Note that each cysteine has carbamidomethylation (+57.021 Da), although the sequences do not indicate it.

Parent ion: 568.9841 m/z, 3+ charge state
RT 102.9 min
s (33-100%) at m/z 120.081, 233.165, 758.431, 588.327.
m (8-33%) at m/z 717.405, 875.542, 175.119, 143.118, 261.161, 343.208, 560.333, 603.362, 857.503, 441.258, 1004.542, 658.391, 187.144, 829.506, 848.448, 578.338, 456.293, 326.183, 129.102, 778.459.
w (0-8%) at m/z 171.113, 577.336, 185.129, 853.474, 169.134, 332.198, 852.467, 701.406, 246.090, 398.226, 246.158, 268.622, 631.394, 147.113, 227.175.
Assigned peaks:
175.119  y1
246.158  y2
343.208  y3
456.293  y4
603.362  y5
717.405  y6
848.448  y7
1004.542  y9
441.258  b4
588.327  b5
701.406  b6
758.431  b7
857.503  b8
326.183  y3-NH3
560.333  a5
829.506  a8
143.118  int(VA-CO)
171.113  int(VA)
233.165  int(FI-CO)
246.090  int(MN)
261.161  int(FI)
120.081  imm. F
Match: RVANFIGVMNFLPAR
Estimated confidence: 99%
Modified residues: none
Molecular formula: C78H125N23O18S
Monoisotopic mass: 1703.9294 Da
Precursor error: +0.6 ppm
Intensity explained: 77%
Cleavages seen: 11 of 14
Protein match: ABC transporter related protein (Pden_4066, A1B9D8)
Protein's organism: Paracoccus denitrificans
Residues the ladder does not order: R1-N4

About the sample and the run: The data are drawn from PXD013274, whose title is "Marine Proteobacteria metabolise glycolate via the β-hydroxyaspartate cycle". The sample is from Paracoccus denitrificans PD1222. Proteins were digested with trypsin. Spectra from Q Exactive.